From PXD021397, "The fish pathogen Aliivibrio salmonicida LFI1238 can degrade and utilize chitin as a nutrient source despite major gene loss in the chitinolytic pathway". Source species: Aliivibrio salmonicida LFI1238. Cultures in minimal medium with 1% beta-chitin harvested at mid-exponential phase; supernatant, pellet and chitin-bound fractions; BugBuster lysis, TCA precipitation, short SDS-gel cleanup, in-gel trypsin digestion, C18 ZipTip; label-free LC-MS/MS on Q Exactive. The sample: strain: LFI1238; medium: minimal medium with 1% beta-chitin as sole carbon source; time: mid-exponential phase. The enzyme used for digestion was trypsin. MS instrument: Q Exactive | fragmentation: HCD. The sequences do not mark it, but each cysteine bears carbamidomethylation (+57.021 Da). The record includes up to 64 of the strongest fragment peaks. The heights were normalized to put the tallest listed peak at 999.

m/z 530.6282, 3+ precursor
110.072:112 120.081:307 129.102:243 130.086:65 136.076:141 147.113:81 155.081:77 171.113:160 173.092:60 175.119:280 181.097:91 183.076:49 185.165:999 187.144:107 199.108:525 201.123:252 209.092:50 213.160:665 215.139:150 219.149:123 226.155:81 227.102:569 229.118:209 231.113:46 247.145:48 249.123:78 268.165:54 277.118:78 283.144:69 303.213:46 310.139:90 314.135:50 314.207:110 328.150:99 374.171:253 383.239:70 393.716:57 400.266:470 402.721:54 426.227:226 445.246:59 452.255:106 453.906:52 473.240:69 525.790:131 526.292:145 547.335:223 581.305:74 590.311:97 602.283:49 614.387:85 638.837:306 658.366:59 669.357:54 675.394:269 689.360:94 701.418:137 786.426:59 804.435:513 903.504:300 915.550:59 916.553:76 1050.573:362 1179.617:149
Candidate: VLTPEFVEQFPKR
Assignment confidence: near certain, 99%
Molecular formula: C75H116N18O20
Precursor mass error: +0.9 ppm
Matched intensity: 85%
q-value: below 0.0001
Protein match: Formyltetrahydrofolate deformylase (purU, B6EI15)
Position in protein: 169-181
Residues the ladder does not order: V1-L2
Assignments:
| m/z | ion |
|---|---|
| 120.081 | imm. F |
| 171.113 | int TP-CO |
| 175.119 | y1 |
| 181.097 | int TP-H2O |
| 185.165 | a2 |
| 187.144 | int LT-CO |
| 199.108 | int TP |
| 201.123 | int VE-CO |
| 209.092 | int PE-H2O |
| 213.160 | b2 |
| 215.139 | int LT |
| 219.149 | int FV-CO |
| 226.155 | int PK |
| 227.102 | int PE |
| 229.118 | int VE |
| 247.145 | int FV |
| 249.123 | int EF-CO |
| 277.118 | int EF |
| 303.213 | y2 |
| 310.139 | int TPE-H2O |
| 314.207 | b3 |
| 328.150 | int TPE |
| 374.171 | int PEF |
| 383.239 | y3-NH3 |
| 393.716 | y6-H2O^2 |
| 400.266 | y3 |
| 402.721 | y6^2 |
| 426.227 | y10^3 |
| 452.255 | y7^2 |
| 473.240 | int PEFV |
| 525.790 | y8^2 |
| 526.292 | y8^2 isotope |
| 547.335 | y4 |
| 581.305 | y9-H2O^2 |
| 590.311 | y9^2 |
| 602.283 | int PEFVE |
| 638.837 | y10^2 |
| 658.366 | y5-NH3 |
| 669.357 | b6-H2O |
| 675.394 | y5 |
| 689.360 | y11^2 |
| 804.435 | y6 |
| 903.504 | y7 |
| 1050.573 | y8 |
| 1179.617 | y9 |